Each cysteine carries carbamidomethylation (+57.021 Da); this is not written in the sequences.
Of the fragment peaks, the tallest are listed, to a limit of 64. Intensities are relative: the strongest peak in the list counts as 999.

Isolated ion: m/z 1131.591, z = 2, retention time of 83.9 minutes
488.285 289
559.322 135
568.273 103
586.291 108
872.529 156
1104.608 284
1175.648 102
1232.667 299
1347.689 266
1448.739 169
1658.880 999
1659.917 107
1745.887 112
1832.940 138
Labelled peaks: 488.285 y6 | 559.322 y7 +A | 872.529 y10 +SLL | 1104.608 y12 +TM | 1175.648 y13 +A | 1232.667 y14 +G | 1347.689 y15 +D | 1448.739 y16 +T | 1658.880 y18 +PL | 1832.940 y20 +SS | 586.291 b7-H2O
Leading candidate: VTAGTSSPLTDGATMSLLAGGGAVK - probable
PTMs: none; Chemical formula: C95H164N26O35S; Calculated monoisotopic mass: 2261.1573 Da

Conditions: Species: Microbacterium sp. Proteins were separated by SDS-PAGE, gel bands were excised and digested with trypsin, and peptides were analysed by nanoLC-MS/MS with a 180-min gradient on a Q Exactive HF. Sample details: strain: HG3. Protein digestion was performed with trypsin. The instrument in this experiment was Q Exactive HF.